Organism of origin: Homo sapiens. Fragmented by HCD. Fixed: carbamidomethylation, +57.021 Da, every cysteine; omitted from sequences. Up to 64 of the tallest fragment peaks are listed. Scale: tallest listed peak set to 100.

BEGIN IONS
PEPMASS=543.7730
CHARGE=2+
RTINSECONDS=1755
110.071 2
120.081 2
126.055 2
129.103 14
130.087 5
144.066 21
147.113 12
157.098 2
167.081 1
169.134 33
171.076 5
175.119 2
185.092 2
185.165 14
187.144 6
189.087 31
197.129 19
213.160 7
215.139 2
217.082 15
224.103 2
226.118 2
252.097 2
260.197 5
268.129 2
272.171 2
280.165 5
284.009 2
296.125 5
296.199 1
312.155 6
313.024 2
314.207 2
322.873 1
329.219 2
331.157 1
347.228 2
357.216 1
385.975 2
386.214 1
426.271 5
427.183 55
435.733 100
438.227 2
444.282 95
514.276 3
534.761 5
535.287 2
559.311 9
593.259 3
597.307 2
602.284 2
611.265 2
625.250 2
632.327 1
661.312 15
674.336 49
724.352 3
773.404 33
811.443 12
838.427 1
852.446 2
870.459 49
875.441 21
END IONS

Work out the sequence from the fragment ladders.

The precursor ion at m/z 543.7730 carries charge 2+, so its neutral mass is 1085.531 Da.

Reading the y ions from the C-terminus, with water plus a proton (19.018) as the start:
y1 147.113: +128.095 = K
y2 260.197: +113.084 = L/I
y3 347.228: +87.031 = S
y4 444.282: +97.054 = P
y5 559.311: +115.029 = D
y6 674.336: +115.025 = D
y7 773.404: +99.068 = V
y8 870.459: +97.055 = P
Between the last y ion and the whole peptide (MH+): 216.08 = a gap consistent with D + T, or E + S

So far the sequence reads (216.08 Da)PVDDPSLK, with masses in place of the unread parts. Mass does not tell L from I, so L stands for either.

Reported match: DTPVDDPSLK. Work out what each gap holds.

The gap of 216.08 is DT, calculated 216.075.
The whole peptide comes to 1085.524 Da, against 1085.531 measured.

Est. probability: 0.99
Annotation:
mz,ion
147.113,y1+
260.197,y2+
347.228,y3+
444.282,y4+
559.311,y5+
674.336,y6+
773.404,y7+
870.459,y8+
435.733,y8++
217.082,b2+
129.103,y1-H2O+
130.087,y1-NH3+
329.219,y3-H2O+
426.271,y4-H2O+
852.446,y8-H2O+
296.125,b3-H2O+
625.250,b6-H2O+
189.087,a2+
534.761,p-H2O++
157.098,PS-CO internal
167.081,PS-H2O internal
169.134,PV-CO internal
185.092,PS internal
197.129,PV internal
312.155,PVD internal
427.183,PVDD internal
611.265,PVDDPS internal